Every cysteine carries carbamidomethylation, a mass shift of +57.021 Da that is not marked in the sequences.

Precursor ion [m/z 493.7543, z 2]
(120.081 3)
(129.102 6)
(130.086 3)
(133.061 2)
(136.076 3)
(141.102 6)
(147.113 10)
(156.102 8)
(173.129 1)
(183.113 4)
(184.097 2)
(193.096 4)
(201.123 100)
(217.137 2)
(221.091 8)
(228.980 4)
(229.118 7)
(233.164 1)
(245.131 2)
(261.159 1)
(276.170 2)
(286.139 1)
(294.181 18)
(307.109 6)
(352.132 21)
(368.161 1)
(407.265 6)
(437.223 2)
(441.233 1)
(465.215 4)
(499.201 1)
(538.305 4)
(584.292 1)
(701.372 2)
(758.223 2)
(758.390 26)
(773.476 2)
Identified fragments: y1 = 147.113, y2 = 294.181, y3 = 407.265, y4 = 538.305, y5 = 701.372, y6 = 758.390, b2 = 229.118, b3 = 286.139, y1-H2O = 129.102, y1-NH3 = 130.086, y2-H2O = 276.170, a2 = 201.123, internal-GY-CO = 193.096, internal-MI-CO = 217.137, internal-GY = 221.091, internal-IF-CO = 233.164, internal-MI = 245.131, internal-IF = 261.159, internal-GYM = 352.132, internal-IGYM = 465.215, imm F = 120.081, imm Y = 136.076
Match: DIGYMIFK
Probability: 99%
Next best: none
Formula: C47H71N9O12S; Precursor error: -0.2 ppm; Share of listed intensity explained: 84%; Cleavages seen: 6 of 7

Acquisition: The sample was digested using trypsin. Recorded with HCD fragmentation (instrument: Orbitrap Exploris 480).